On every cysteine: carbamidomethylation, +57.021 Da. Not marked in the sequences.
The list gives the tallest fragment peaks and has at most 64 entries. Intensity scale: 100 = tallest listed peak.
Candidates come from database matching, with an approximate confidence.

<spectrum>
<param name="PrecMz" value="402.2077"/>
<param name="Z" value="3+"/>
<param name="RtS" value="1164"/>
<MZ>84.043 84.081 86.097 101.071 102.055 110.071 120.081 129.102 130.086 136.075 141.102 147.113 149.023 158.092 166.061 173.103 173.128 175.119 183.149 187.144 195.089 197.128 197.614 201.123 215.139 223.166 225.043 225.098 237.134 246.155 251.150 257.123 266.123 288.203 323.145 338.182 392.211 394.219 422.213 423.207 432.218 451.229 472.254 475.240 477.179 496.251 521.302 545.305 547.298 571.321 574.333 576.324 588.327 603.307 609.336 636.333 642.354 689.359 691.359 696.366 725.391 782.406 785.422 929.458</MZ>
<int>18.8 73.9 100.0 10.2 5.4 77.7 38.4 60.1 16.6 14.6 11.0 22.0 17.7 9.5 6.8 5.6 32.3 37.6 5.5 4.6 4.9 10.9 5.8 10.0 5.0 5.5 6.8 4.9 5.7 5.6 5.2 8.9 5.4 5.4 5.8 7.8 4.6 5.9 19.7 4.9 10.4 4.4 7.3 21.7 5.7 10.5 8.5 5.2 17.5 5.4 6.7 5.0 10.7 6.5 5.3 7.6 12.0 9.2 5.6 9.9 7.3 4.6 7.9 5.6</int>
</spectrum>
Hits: {"M[+15.9949]KFGHLHYR": "95%"}
Modifications: oxidation on M1
Molecular formula: C55H81N17O12S
Intensity explained: 45%
From protein: Cytochrome b-c1 complex subunit 8 (G4VIZ2)
Location: 1-9
Species: Schistosoma mansoni
Observed mass: 1203.601 Da
Interpreted peaks: 84.081: immonium K-NH3, 86.097: immonium L/I, 110.071: immonium H, 120.081: immonium F, 136.075: immonium Y, 158.092: y1-NH3, 175.119: y1, 338.182: y2, 423.207: b3, 475.240: y3, 588.327: y4, 725.391: y5, 782.406: y6

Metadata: The sample material stems from Schistosoma mansoni. Sample conditions: material: male posterior third (back end); time: adult, 45 days after mouse infection; sex: male. For digestion, trypsin was used.